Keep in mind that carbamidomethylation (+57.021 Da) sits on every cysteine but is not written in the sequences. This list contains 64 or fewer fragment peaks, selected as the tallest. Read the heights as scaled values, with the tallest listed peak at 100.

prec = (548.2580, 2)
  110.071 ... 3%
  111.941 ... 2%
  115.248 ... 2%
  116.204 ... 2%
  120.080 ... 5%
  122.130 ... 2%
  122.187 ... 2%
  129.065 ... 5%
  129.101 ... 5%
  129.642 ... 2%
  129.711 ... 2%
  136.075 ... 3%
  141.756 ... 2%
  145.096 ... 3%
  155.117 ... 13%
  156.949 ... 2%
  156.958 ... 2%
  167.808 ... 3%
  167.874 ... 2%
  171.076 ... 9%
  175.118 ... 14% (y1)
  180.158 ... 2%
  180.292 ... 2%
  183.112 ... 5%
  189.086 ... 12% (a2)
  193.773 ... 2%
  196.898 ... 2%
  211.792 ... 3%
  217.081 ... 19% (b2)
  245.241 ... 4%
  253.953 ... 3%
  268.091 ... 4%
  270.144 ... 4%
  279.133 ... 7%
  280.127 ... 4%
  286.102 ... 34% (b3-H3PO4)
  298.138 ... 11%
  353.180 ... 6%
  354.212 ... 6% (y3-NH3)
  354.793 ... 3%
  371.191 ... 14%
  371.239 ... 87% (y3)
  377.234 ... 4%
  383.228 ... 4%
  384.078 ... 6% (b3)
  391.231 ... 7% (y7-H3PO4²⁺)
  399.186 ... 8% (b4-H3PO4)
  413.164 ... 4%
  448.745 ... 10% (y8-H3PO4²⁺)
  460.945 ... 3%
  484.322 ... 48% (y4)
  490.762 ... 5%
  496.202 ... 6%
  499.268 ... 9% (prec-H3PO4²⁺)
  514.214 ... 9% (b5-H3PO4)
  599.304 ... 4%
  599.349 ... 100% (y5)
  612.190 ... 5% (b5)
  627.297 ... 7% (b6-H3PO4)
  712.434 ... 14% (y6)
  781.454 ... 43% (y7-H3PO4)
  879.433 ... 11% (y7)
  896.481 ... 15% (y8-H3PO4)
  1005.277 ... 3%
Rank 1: TDS(ph)IDIPVR - almost certain
Explained intensity: 72% | Measured neutral mass: 1094.501 Da | Order taken from the database: T1-D2, P7-V8

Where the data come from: The study covers Saccharomyces cerevisiae and Homo sapiens. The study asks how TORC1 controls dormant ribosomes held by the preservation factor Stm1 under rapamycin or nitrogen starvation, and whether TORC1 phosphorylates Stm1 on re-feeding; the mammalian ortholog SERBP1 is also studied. The sample: extract: phosphopeptides (Fe(III)-IMAC enrichment). Measurements were performed with Orbitrap Fusion Lumos as the instrument.